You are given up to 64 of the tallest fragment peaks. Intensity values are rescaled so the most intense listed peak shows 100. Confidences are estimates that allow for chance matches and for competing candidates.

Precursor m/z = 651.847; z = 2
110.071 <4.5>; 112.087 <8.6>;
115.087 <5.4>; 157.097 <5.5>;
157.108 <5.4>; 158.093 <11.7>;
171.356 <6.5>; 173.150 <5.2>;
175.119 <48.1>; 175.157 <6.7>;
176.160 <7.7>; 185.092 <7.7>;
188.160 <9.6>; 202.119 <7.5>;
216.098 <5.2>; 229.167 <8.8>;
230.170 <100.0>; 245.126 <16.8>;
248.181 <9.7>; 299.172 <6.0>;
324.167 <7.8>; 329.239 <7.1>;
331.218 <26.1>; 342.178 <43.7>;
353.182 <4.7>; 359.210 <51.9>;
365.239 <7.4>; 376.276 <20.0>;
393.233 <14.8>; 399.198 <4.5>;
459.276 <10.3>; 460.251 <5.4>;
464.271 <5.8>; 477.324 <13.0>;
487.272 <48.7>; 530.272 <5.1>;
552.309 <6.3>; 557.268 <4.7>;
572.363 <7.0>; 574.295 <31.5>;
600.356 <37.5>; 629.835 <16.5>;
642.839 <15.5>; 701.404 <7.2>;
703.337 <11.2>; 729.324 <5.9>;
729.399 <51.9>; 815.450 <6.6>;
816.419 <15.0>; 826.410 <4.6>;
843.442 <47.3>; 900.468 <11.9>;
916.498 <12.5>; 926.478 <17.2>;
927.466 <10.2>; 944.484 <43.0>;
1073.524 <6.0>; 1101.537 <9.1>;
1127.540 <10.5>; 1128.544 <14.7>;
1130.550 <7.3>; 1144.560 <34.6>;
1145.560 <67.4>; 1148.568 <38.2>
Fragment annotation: 175.119 (y1+ +R), 460.251 (y4+ +TPS), 574.295 (y5+ +N), 703.337 (y6+ +E), 816.419 (y7+ +L), 359.210 (b1+ +[TMT6plex]-E), 487.272 (b2+ +Q), 600.356 (b3+ +L), 729.399 (b4+ +E), 843.442 (b5+ +N), 944.484 (b6+ +T), 157.108 (y1-H2O+), 158.093 (y1-NH3+), 245.126 (y2-NH3+), 342.178 (y3-NH3+), 557.268 (y5-NH3+), 826.410 (b5-NH3+), 926.478 (b6-H2O+), 927.466 (b6-NH3+), 331.218 (a1+), 459.276 (a2+), 572.363 (a3+), 701.404 (a4+), 815.450 (a5+), 916.498 (a6+), 642.839 (precursor-H2O++), 157.097 (int PS-CO), 185.092 (int PS), 216.098 (int NT), 112.087 (imm R-NH3), 230.170 (whole tag)
Candidates:
* [TMT6plex]-EQLENTPSR: 99%
Mods: a TMT 6/10/11-plex tag on the N-terminus
Theoretical neutral mass: 1301.6778 Da
Matched intensity: 64%
Bond coverage: 7 of 8
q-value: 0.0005
Protein's organism: Homo sapiens
Precursor neutral mass: 1301.679 Da

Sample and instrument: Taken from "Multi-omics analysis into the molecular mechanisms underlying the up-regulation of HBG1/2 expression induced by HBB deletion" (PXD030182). The sample analysed here came from Homo sapiens. The sample: strain: HUDEP2; material: cells; mixed conditions: wild type and HBB knockout. Enzyme: trypsin. Instrument and fragmentation method: LTQ Orbitrap, HCD.